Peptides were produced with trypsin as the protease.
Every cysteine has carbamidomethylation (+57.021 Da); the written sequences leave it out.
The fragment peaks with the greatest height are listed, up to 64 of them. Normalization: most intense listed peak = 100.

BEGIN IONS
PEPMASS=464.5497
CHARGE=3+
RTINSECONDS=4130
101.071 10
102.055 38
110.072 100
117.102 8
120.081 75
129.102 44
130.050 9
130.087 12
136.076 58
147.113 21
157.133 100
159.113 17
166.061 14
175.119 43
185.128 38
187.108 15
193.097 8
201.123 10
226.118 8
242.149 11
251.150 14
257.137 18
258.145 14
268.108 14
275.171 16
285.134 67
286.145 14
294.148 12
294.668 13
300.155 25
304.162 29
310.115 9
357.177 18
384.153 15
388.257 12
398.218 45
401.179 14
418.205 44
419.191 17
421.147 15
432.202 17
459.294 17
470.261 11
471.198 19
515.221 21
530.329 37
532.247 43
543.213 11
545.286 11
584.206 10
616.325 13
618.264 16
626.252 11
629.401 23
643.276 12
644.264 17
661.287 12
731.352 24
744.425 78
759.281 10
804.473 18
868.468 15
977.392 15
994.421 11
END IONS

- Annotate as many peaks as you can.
  y1 +R at 175.119 | y2 +E at 304.162 | y3 +N at 418.205 | y4 +N at 532.247 | y5 +E at 661.287 | y8 +FAD at 994.421 | b3 +LFH at 398.218 | b4 +F at 545.286 | b5 +A at 616.325 | b6 +D at 731.352 | y3-NH3 at 401.179 | y4-NH3 at 515.221 | y5-H2O at 643.276 | y5-NH3 at 644.264 | y8-NH3 at 977.392 | b6-H2O++ at 357.177 | int. FHF at 432.202 | int. HFAD at 471.198 | Imm-E at 102.055 | Imm-H at 110.072 | Imm-F at 120.081

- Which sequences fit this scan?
  LFHFADENNER (99%)
Further peaks fit a co-eluting peptide: ALDVAALQK (2+), giving y1 at 147.113 | b2 at 185.128 | y2 at 275.171 | b3 at 300.155 | y3 at 388.257 | y4 at 459.294 | b5 at 470.261 | y5 at 530.329 | y6 at 629.401 | y7 at 744.425